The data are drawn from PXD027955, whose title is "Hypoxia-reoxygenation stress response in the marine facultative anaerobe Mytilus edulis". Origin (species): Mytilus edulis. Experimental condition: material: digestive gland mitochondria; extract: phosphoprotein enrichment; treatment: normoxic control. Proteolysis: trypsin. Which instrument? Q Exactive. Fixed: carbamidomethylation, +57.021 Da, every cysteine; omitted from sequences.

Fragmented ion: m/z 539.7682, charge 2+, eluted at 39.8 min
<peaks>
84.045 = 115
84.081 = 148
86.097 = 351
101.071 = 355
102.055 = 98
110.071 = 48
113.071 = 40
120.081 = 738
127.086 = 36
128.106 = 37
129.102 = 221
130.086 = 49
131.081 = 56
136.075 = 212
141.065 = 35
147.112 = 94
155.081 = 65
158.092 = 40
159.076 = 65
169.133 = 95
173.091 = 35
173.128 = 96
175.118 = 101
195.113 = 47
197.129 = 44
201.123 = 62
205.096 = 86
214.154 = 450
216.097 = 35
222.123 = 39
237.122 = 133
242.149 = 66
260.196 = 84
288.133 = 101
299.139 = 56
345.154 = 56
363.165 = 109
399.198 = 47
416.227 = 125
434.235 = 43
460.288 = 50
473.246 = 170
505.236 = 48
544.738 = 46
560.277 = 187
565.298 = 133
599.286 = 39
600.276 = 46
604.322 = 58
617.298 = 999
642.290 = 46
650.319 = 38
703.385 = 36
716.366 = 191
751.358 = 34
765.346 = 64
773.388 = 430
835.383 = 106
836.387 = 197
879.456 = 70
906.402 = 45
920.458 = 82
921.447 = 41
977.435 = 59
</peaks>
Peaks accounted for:
Imm-F	120.081
internal GP-CO	127.086
a2	131.081
b2-H2O	141.065
internal GP	155.081
y1-NH3	158.092
b2	159.076
y1	175.118
internal FG	205.096
b3-H2O	288.133
b4-H2O	345.154
b4	363.165
y4-NH3	399.198
y4	416.227
y5	473.246
y6	560.277
y7-H2O	599.286
y7-NH3	600.276
y7	617.298
y8	716.366
y9	773.388
y10	920.458
Candidate sequences:
* GTFGVGSGPSGR (99%)
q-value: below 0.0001 | Species: Mytilus edulis | Observed mass: 1077.522 Da